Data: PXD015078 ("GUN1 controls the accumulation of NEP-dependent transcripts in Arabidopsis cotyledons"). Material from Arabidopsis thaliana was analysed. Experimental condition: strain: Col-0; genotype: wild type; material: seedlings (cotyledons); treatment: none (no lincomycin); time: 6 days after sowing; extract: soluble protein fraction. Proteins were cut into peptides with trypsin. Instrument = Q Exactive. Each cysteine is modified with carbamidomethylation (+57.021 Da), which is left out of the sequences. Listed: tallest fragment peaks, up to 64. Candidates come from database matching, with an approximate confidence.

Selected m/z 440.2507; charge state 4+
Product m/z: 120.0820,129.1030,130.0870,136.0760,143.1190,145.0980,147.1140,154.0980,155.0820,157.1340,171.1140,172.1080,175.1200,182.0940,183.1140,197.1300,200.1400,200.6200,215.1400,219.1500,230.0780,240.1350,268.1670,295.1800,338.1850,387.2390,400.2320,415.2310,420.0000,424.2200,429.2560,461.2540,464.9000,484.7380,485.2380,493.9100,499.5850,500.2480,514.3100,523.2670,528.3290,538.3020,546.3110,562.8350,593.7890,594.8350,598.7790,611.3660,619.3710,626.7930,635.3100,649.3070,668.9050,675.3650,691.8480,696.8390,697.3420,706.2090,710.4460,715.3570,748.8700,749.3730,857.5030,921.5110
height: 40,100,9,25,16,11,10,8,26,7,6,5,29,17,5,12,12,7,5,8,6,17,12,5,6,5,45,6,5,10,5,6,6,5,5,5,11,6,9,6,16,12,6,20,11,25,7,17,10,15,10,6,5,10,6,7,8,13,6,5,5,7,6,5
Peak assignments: 120.08 is immonium F | 172.11 is a2 | 175.12 is y1 | 182.09 is b2-H2O | 200.62 is y3^2 | 268.17 is internal PGL | 295.18 is b3-H2O | 338.19 is y5^2 | 400.23 is y3 | 424.22 is b4-H2O | 429.26 is y7-CH4SO^2 | 461.25 is y7^2 | 514.31 is y9-CH4SO^2 | 528.33 is y4 | 546.31 is y9^2 | 562.84 is y10-CH4SO^2 | 594.84 is y10^2 | 611.37 is y5-CH4SO | 675.37 is y5 | 857.50 is y7-CH4SO | 921.51 is y7
Likeliest peptide: QAIEKPGLFVM[+15.9949]KPQR
Reliability: very strong
Other contenders: none
Modifications: oxidation on M11
Theoretical neutral mass: 1756.9658 Da
Share of listed intensity explained: 39%
Backbone bonds with an ion: 7 of 14
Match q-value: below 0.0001
Neutral mass: 1756.974 Da
Stretches of unproven order: Q1-K5, G7-L8, F9-V10, P13-Q14